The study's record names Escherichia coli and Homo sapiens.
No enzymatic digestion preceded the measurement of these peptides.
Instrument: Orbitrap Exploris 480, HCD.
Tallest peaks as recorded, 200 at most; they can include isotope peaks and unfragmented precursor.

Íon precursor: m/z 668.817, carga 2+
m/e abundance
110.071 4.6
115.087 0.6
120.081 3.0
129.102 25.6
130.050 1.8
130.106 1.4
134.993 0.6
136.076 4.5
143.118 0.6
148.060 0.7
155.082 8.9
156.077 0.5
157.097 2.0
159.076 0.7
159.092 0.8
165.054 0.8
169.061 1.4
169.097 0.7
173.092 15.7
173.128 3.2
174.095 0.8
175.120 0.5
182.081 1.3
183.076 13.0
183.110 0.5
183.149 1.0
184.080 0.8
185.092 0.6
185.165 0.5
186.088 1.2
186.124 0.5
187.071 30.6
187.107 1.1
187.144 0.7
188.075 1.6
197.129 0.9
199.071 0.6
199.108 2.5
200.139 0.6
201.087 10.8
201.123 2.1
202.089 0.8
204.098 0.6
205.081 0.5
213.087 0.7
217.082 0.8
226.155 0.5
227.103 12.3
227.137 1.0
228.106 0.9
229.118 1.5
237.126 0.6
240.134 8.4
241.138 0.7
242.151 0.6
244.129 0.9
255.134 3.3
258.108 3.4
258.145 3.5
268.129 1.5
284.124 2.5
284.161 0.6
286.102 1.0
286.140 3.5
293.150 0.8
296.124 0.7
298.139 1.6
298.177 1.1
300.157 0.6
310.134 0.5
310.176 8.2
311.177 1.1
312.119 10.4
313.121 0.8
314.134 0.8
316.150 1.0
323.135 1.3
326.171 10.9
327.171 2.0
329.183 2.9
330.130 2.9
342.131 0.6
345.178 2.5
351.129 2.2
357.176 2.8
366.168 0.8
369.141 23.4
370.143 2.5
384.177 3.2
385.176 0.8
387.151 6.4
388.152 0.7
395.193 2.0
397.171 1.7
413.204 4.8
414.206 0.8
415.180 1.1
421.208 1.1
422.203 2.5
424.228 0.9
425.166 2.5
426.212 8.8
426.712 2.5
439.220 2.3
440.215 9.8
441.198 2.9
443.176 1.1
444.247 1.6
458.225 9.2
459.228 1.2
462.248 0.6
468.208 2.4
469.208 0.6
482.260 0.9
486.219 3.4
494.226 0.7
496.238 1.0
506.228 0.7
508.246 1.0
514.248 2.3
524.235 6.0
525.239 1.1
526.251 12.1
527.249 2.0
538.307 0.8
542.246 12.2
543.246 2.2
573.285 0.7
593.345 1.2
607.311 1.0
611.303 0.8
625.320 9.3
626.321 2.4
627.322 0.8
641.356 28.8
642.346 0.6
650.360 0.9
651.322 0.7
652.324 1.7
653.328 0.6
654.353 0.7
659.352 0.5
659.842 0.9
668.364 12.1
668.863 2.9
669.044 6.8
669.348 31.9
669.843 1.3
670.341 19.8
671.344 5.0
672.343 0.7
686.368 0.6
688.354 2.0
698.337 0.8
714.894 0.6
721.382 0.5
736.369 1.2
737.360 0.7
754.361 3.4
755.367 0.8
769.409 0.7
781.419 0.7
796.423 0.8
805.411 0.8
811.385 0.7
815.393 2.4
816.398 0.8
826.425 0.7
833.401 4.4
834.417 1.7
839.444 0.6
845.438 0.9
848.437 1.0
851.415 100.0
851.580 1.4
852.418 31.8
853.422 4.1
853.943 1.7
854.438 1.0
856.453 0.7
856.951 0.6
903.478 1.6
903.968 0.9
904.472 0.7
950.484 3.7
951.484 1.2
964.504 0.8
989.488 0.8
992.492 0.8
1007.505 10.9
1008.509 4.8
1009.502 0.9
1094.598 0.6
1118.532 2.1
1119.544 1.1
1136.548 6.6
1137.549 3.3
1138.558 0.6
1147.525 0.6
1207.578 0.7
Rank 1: EAEGVPEVSEKY, confident
Theoretical neutral mass: 1335.6194 Da; Intensity explained: 70%; Backbone bonds with an ion: 11 of 11; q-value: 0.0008; Residues whose order the peaks leave open: none
Interpreted peaks: {"129.10": "GV-28 internal", "130.11": "GV-28 internal M+1", "136.08": "Imm-Y", "157.10": "GV internal", "159.08": "EG-28 internal", "169.06": "EG-18 internal", "169.10": "VS-18 internal", "173.09": "a2", "174.10": "a2 M+1", "182.08": "y1", "183.08": "b2-18", "184.08": "b2-18 M+1", "187.07": "EG internal", "187.11": "VS internal", "188.08": "EG internal M+1", "197.13": "VP internal", "199.07": "SE-18 internal", "199.11": "PE-28 internal", "201.09": "b2", "201.12": "EV-28 internal", "202.09": "b2 M+1", "217.08": "SE internal", "227.10": "PE internal", "228.11": "PE internal M+1", "229.12": "EV internal", "240.13": "EK-18 internal", "241.14": "EK-18 internal M+1", "258.11": "AEG internal", "258.15": "EK internal", "268.13": "EGV-18 internal", "286.14": "EGV internal", "293.15": "y2-17", "298.14": "EVS-18 internal", "310.18": "y2", "311.18": "y2 M+1", "312.12": "b3-18", "313.12": "b3-18 M+1", "316.15": "EVS internal", "326.17": "VPE internal", "330.13": "b3", "345.18": "SEK internal", "357.18": "AEGV internal", "369.14": "b4-18", "370.14": "b4-18 M+1", "387.15": "b4", "388.15": "b4 M+1", "413.20": "PEVS internal", "414.21": "PEVS internal M+1", "421.21": "y3-18", "426.21": "y7^2+", "426.71": "y7^2+ M+1", "439.22": "y3", "444.25": "VSEK internal", "458.23": "a5", "459.23": "a5 M+1", "468.21": "b5-18", "469.21": "b5-18 M+1", "486.22": "b5", "508.25": "y4-18", "526.25": "y4", "542.25": "PEVSE internal", "543.25": "PEVSE internal M+1", "607.31": "y5-18", "625.32": "y5", "626.32": "y5 M+1", "627.32": "y5 M+2", "670.34": "PEVSEK internal", "671.34": "PEVSEK internal M+1", "672.34": "PEVSEK internal M+2", "754.36": "y6", "755.37": "y6 M+1", "811.39": "b8", "833.40": "y7-18", "851.42": "y7", "852.42": "y7 M+1", "853.42": "y7 M+2", "950.48": "y8", "951.48": "y8 M+1", "989.49": "y9-18", "1007.51": "y9", "1008.51": "y9 M+1", "1118.53": "y10-18", "1119.54": "y10-18 M+1", "1136.55": "y10", "1137.55": "y10 M+1", "1138.56": "y10 M+2", "1207.58": "y11"}